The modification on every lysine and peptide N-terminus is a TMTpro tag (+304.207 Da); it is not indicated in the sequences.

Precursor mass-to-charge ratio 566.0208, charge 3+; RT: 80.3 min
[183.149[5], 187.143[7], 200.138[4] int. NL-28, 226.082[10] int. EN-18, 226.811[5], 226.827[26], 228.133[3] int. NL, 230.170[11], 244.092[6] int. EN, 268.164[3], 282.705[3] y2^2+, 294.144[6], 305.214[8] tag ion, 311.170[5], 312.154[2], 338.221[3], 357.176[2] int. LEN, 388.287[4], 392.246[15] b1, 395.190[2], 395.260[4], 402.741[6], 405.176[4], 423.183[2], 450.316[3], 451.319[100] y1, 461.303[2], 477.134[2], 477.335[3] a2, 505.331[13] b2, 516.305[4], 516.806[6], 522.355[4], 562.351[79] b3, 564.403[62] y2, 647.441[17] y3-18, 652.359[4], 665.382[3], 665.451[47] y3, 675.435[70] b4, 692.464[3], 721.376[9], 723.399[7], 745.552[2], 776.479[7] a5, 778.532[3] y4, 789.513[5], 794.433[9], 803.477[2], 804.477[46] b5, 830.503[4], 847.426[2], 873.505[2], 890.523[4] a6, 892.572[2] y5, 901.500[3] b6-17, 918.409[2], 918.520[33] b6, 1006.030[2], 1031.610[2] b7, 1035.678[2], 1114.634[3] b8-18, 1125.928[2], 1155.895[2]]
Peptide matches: {"SLGLENLTLK": "99%"}
Modified residues: only the fixed ones; Precursor mass error: -1.3 ppm; Matched intensity: 75%; Backbone bonds with an ion: 9 of 9; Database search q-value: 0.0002; Observed mass: 1695.041 Da; Residues whose order the peaks leave open: none
Probably co-isolated: EAFAAIPGLAK (3+), giving y2 522.355; b3 652.359; y4 692.464; b4 723.399; y5 789.513; b5 794.433

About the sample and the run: Digestion protease: trypsin. Instrument: Orbitrap Fusion Lumos.